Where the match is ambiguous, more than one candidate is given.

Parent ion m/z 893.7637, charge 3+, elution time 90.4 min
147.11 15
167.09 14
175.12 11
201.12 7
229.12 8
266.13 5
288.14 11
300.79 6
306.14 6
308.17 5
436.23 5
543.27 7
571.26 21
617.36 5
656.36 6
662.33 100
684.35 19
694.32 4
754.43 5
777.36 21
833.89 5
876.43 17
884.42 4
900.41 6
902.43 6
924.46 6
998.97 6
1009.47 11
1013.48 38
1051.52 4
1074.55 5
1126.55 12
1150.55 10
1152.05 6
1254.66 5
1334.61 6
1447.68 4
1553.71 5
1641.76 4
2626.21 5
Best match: GTFAH[+57.0215]LSELHC[+57.0215]DKLHVDPENFR (probable, 90%)
Modified residues: carbamidomethylation on H5 and carbamidomethylation on C11 | Formula: C117H175N35O36S | Calculated monoisotopic mass: 2678.2660 Da | Bond coverage: 14 of 21 | Measured neutral mass: 2678.269 Da | Residues whose order the peaks leave open: G1-F3, S7-E8, L9-H10, C11-D12, P18-E19, N20-F21
Fragment assignments: 175.12 [y1]; 201.12 [LS internal]; 266.13 [AH[+57.0215] internal]; 288.14 [b3-H2O]; 306.14 [b3]; 436.23 [y3]; 543.27 [a5]; 571.26 [b5]; 662.33 [y5]; 684.35 [b6]; 777.36 [y6]; 833.89 [b14++]; 876.43 [y7]; 900.41 [b8]; 902.43 [b15++]; 1009.47 [b17++]; 1013.48 [y8]; 1126.55 [y9]; 1150.55 [b10]; 1152.05 [y18++]; 1254.66 [y10]; 1553.71 [b13]

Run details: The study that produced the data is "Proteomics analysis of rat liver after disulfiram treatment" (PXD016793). This one is from Rattus norvegicus. Sample details: strain: Sprague-Dawley; material: liver; treatment: disulfiram; dose: 100 mg/kg body weight; medium: standard diet; time: 12 weeks. The protease here was trypsin. Instrument: Q Exactive; fragmentation: HCD.